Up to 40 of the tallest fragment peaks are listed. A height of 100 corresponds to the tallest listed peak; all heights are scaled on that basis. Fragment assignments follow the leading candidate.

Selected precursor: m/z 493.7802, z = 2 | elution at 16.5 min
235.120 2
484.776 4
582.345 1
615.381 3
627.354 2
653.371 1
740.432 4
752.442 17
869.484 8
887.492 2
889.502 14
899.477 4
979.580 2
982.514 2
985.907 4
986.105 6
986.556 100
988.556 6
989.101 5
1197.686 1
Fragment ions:
y5	615.381
y6	752.442
y7	889.502
b2	235.120
b5	627.354
b6	740.432
b7	869.484
prec-H2O²⁺	484.776
prec	986.556
Top candidate: PHHRVIEV
ID confidence: 99%
Chemical formula: C44H71N15O11
Calculated mass: 985.5457 Da
Precursor error: +0.1 ppm
Explained intensity: 82%
Backbone bonds with an ion: 6 of 7
Residues the ladder does not order: R4-V5

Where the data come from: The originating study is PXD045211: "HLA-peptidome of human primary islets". The sample was obtained from Homo sapiens. The sample: material: pancreatic islets; clinical group: non-diabetic donor; treatment: none (untreated); extract: HLA class I-bound peptides (W6/32 immunoprecipitation). Data were acquired on peptides that had not been treated with a protease. Spectra were acquired on timsTOF SCP.